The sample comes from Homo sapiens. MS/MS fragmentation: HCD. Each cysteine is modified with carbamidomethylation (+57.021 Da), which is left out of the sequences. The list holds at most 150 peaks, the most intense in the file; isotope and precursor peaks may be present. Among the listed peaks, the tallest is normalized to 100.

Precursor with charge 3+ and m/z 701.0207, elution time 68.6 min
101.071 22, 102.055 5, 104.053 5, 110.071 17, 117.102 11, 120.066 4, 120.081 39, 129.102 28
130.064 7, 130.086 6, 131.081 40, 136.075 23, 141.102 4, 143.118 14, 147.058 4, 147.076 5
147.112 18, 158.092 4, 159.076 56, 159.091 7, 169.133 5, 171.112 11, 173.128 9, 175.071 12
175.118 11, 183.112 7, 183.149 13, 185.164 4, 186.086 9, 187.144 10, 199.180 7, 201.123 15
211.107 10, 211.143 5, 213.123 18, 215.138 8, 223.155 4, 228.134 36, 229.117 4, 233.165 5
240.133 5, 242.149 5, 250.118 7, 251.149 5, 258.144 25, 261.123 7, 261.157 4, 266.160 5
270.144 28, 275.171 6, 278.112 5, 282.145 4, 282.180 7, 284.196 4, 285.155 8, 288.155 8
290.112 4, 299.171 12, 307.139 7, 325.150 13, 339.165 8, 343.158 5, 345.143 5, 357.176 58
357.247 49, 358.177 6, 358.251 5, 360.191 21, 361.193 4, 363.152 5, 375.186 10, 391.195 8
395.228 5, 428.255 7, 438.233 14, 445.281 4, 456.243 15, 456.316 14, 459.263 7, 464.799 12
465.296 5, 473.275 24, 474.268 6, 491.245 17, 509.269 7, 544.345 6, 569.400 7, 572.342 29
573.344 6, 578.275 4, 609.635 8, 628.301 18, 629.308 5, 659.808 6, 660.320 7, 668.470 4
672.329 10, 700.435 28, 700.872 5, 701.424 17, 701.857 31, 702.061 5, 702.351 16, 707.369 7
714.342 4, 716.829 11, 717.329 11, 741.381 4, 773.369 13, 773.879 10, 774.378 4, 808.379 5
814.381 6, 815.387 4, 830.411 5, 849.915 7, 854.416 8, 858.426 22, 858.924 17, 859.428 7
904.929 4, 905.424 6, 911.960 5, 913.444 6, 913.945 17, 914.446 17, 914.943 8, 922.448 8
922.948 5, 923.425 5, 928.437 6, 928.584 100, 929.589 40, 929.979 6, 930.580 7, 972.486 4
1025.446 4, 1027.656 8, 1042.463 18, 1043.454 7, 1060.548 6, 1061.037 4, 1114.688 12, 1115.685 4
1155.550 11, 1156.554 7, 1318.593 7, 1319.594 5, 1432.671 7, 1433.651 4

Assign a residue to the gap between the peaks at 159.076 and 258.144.
Measured gap 99.068 versus residue mass 99.068: a match to valine (V).

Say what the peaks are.
y1 (120.066) | y3 (363.152) | y4 (491.245) | y5 (628.301) | y6 (814.381) | y7 (928.437) | y8 (1042.463) | y9 (1155.550) | y9^2+ (578.275) | y10 (1318.593) | y10^2+ (659.808) | y11 (1432.671) | y11^2+ (716.829) | y12^2+ (773.369) | y14^2+ (858.426) | y15^2+ (922.448) | b2 (159.076) | b3 (258.144) | y1-H2O (102.055) | y3-H2O (345.143) | y8-NH3 (1025.446) | y14-NH3^2+ (849.915) | y15-H2O^2+ (913.444) | y15-NH3^2+ (913.945) | b3-H2O (240.133) | a2 (131.081) | int. GLL (284.196) | int. VQG (285.155) | int. AVQ (299.171) | int. LNY (391.195) | imm. Q (101.071) | imm. H (110.071) | imm. Y (136.075) | imm. W (159.091) | y5 isotope (629.308) | y11^2+ isotope (717.329) | y6 isotope (815.387) | y14^2+ isotope (858.924) | y14^2+ 2nd isotope (859.428) | y15-NH3^2+ isotope (914.446) | y15-NH3^2+ 2nd isotope (914.943) | y15^2+ isotope (922.948) | y9 isotope (1156.554) | y10 isotope (1319.594)

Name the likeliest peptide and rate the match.
SAVQGLLNYINNWHKQDT 99%

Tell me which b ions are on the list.
b2 and b3.

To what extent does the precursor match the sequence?
Error in ppm: +0.7 (calculated m/z 701.0202).

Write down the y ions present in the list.
y1, y3, y4, y5, y6, y7, y8, y9, y10, y11, y12, y14 and y15.

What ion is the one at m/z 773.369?
The signal at m/z 773.369 is annotated y12^2+: the last 12 residues (LNYINNWHKQDT), charge 2+.